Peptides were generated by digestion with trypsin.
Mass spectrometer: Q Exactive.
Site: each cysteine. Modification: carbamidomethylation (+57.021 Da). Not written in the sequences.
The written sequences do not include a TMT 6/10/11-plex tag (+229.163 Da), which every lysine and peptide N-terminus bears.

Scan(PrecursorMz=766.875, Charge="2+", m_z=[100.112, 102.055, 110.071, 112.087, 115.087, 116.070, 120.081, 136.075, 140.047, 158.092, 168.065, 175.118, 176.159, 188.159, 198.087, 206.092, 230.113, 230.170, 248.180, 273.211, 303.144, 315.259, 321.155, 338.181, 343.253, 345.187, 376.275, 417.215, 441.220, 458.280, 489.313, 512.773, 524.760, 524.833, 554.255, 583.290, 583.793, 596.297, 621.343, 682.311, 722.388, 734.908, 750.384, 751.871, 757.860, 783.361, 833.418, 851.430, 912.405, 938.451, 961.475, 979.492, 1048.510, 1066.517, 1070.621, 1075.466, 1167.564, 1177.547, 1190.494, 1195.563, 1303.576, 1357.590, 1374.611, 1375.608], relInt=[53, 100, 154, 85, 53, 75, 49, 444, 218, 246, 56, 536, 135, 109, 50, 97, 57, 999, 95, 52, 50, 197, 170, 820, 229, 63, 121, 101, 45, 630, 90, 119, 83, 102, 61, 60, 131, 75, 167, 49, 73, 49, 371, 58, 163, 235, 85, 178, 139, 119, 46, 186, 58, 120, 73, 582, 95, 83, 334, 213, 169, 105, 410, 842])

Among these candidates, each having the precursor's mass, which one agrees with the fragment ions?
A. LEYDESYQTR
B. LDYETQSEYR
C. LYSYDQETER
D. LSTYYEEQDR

Option B, LDYETQSEYR.

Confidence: 99%
Ions assigned:
230.170  cleaved tag
338.181  y2
458.280  b2
1075.466  y8
175.118  y1
136.075  imm. Y
750.384  b4
1190.494  y9
158.092  y1-NH3
783.361  y6
343.253  b1
1195.563  b8
315.259  a1
979.492  b6
851.430  b5
321.155  y2-NH3
621.343  b3
757.860  prec-H2O^2
912.405  y7
1066.517  b7
102.055  imm. E
1167.564  a8
112.087  imm. R-NH3
833.418  b5-H2O
1177.547  b8-H2O
722.388  a4
554.255  y4
1048.510  b7-H2O
230.113  int(TQ)
682.311  y5
961.475  b6-H2O